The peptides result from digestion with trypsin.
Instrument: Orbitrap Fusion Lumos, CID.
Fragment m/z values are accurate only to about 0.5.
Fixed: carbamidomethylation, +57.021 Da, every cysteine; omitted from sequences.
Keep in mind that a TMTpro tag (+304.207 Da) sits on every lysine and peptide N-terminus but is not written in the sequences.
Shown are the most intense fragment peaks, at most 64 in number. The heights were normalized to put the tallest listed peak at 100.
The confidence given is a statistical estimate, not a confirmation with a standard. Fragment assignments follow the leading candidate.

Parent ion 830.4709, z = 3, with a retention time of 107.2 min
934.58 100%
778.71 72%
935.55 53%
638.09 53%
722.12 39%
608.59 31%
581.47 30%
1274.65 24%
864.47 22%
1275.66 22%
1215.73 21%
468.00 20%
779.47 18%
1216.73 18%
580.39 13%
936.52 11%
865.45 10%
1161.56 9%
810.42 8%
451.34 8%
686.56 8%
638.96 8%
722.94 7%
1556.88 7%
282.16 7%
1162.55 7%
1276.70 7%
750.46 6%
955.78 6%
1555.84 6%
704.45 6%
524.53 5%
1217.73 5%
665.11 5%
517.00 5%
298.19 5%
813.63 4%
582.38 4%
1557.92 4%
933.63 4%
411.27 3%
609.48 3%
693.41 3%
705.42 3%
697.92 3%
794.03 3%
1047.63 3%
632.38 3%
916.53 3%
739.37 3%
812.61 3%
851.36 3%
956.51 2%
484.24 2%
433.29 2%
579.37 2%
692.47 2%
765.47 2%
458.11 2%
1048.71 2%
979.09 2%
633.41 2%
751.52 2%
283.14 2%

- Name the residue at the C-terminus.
  K, lysine.

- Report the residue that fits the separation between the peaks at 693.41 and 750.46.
  Gap 57.05: glycine (G), residue mass 57.02.

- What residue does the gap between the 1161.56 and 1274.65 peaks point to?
  That is a gap of 113.09, so it matches leucine or isoleucine (L/I) (residue mass 113.08).

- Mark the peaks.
  y1 +K: 451.34
y2 +E: 580.39
y3 +L: 693.41
y4 +G: 750.46
y6 +PS: 934.58
y6++: 468.00
y7 +L: 1047.63
y7++: 524.53
y9 +PA: 1215.73
y9++: 608.59
y10++ +L: 665.11
y13++ +PAE: 813.63
b3 +QSL: 633.41
b4 +A: 704.45
b5 +C: 864.47
b8 +PAE: 1161.56
b8++: 581.47
b9 +L: 1274.65
b9++: 638.09
b11++ +PA: 722.12
b12 +L: 1555.84
b12++: 778.71
b16++: 955.78
y6-H2O: 916.53
b4 isotope: 705.42
y4 isotope: 751.52
b5 isotope: 865.45
y6 isotope: 935.55
y7 isotope: 1048.71
b8 isotope: 1162.55
y9 isotope: 1216.73
b9 isotope: 1275.66

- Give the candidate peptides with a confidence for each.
  1) QSLACPAELPALPSGLEK - 0.99

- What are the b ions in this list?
  b3, b4, b5, b8, b9, b11, b12 and b16.